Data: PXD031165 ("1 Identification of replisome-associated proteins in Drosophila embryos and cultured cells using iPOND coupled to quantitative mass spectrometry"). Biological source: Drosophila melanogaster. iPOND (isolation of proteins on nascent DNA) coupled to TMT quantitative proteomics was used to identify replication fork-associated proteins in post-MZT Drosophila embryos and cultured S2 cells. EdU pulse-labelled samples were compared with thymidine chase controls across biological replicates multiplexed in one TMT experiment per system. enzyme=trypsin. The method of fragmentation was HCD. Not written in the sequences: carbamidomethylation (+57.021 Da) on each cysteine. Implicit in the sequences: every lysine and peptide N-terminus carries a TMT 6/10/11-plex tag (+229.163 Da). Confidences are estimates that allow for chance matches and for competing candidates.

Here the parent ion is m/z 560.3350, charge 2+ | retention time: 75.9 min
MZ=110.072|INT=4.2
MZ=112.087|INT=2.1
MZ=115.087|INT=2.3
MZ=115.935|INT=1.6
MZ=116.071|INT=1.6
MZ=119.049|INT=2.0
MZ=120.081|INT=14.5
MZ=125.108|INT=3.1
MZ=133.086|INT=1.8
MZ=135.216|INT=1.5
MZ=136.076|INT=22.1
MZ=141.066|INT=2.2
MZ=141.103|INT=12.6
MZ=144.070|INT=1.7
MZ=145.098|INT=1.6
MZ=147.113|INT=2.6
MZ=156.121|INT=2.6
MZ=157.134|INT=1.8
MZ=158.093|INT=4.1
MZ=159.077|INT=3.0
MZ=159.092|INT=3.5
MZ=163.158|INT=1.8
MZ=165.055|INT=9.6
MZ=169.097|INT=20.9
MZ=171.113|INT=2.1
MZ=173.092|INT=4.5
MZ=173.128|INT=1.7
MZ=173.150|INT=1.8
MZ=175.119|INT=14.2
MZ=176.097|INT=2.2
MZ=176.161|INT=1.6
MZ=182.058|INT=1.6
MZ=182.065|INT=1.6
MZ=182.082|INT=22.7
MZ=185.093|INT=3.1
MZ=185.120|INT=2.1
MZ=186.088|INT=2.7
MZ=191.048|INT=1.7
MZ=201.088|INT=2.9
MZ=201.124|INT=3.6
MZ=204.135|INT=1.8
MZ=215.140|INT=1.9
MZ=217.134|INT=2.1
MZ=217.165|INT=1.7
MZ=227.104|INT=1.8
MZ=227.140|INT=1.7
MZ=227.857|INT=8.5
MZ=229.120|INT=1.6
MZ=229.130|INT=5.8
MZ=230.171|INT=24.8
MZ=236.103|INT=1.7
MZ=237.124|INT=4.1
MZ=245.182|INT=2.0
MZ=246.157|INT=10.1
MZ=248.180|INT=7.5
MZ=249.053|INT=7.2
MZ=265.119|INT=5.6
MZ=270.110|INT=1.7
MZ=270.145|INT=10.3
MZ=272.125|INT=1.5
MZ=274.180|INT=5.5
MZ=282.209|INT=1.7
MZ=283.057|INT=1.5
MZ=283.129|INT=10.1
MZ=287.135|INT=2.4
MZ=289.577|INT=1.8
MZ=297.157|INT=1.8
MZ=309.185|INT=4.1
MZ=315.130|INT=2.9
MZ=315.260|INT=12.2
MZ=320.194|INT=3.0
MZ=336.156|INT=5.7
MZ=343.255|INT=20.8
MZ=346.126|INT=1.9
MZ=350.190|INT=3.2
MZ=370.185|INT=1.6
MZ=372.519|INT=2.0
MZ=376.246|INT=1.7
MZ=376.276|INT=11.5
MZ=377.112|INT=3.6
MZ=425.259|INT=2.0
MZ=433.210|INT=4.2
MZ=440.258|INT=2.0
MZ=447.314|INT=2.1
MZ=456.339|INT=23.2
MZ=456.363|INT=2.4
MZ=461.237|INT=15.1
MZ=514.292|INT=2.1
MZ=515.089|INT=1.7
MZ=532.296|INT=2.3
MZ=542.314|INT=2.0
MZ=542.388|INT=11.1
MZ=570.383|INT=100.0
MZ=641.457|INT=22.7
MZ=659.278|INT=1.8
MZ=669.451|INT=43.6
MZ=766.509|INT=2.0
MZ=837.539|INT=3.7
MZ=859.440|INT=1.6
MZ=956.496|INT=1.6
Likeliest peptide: ILNVPATY (prob. 99%)
Theoretical neutral mass: 1118.6539 Da
Mass error: +1.4 ppm
Share of listed intensity explained: 60%
Bond coverage: 7 of 7
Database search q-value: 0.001
Organism: Drosophila melanogaster
Observed mass: 1118.655 Da
Order not fixed by the main ion series: none
Fragment ions: 570.383 b3, 669.451 b4, 230.171 whole tag, 456.339 b2, 182.082 y1, 641.457 a4, 136.076 immonium Y, 169.097 internal PA, 343.255 b1, 141.103 internal PA-CO, 315.260 a1, 542.388 a3, 270.145 internal PAT, 283.129 y2, 336.156 y3-H2O, 265.119 y2-H2O, 173.092 internal AT, 433.210 y4-H2O, 837.539 b6, 766.509 b5, 145.098 internal AT-CO